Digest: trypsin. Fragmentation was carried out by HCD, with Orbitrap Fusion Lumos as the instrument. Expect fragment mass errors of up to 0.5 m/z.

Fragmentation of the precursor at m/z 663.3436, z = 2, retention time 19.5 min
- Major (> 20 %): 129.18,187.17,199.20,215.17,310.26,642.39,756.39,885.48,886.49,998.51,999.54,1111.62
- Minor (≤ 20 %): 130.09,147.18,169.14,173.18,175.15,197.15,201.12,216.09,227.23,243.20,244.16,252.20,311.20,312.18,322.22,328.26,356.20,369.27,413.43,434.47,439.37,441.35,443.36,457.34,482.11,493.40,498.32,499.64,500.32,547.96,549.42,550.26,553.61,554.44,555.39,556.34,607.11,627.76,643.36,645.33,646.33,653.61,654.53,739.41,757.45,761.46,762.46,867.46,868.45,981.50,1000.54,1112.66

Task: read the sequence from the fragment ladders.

Precursor m/z = 663.3436, charge = 2+, neutral mass = 1324.673 Da.

Start at 19.018 (water plus a proton) and follow the y series from the C-terminus:
y1 175.15: +156.13 = R
y3 369.27: +194.12 = possibly G + H, or P + P (order not shown)
y4 498.32: +129.05 = E
y5 555.39: +57.07 = G
y6 642.39: +87.00 = S
y7 756.39: +114.00 = N
y8 885.48: +129.09 = E
y9 998.51: +113.03 = L/I
y10 1111.62: +113.11 = L/I
Step from the last y ion to MH+: 214.06 = possibly D + V, or L/I + T (order not shown)

b ladder, starting at 1.007 for a proton, read from the N-terminus:
b2 215.17: +214.16 = possibly D + V, or L/I + T (order not shown)
b3 328.26: +113.09 = L/I
b4 441.35: +113.09 = L/I

Together the steps give [214.16]LLENSGE[194.12]R, with each open stretch written as its mass. Mass does not tell L from I, so L stands for either.

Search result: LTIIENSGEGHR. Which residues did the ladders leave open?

LT accounts for the 214.16 gap (calc. 214.132).
GH accounts for the 194.12 gap (calc. 194.080).
Its calculated mass is 1324.674 Da, and the precursor gives 1324.673.

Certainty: almost certain, 99%
Ions assigned: 175.15 y1 +R, 369.27 y3 +GH, 498.32 y4 +E, 555.39 y5 +G, 642.39 y6 +S, 756.39 y7 +N, 885.48 y8 +E, 443.36 y8²⁺, 998.51 y9 +I, 499.64 y9²⁺, 1111.62 y10 +I, 607.11 y11²⁺ +T, 215.17 b2 +LT, 328.26 b3 +I, 441.35 b4 +I, 739.41 y7-NH3, 867.46 y8-H2O, 868.45 y8-NH3, 981.50 y9-NH3, 197.15 b2-H2O, 310.26 b3-H2O, 187.17 a2, 413.43 a4, 654.53 precursor-H2O²⁺, 643.36 y6 M+1, 757.45 y7 M+1, 886.49 y8 M+1, 999.54 y9 M+1, 1112.66 y10 M+1